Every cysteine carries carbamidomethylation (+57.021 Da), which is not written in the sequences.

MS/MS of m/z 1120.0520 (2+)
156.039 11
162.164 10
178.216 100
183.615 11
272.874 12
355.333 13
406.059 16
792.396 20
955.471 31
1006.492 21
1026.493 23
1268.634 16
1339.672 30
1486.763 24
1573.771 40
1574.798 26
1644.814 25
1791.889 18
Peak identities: 792.396 (y6); 955.471 (y7); 1026.493 (y8); 1268.634 (y9); 1339.672 (y10); 1486.763 (y11); 1573.771 (y12); 1644.814 (y13); 1791.889 (y14); 1006.492 (y16^2+)
Match: VQGYFASFAK(gg)AYETVCKR, probability 0.99
Modifications: a diglycine remnant of ubiquitin on K10; Monoisotopic mass: 2238.0892 Da; Share of listed intensity explained: 55%; Cleavages seen: 10 of 17; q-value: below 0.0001; Protein's organism: Homo sapiens; Precursor neutral mass: 2238.089 Da

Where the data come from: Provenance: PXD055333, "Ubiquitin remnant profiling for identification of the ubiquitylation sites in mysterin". This one is from Homo sapiens. Experimental condition: strain: HEK293T; material: cells; genotype: mysterin wild type overexpression; extract: K-ε-GG ubiquitin remnant peptide enrichment. Enzyme used for proteolysis: trypsin. Fragment spectra were generated by HCD and measured on Orbitrap Fusion Lumos.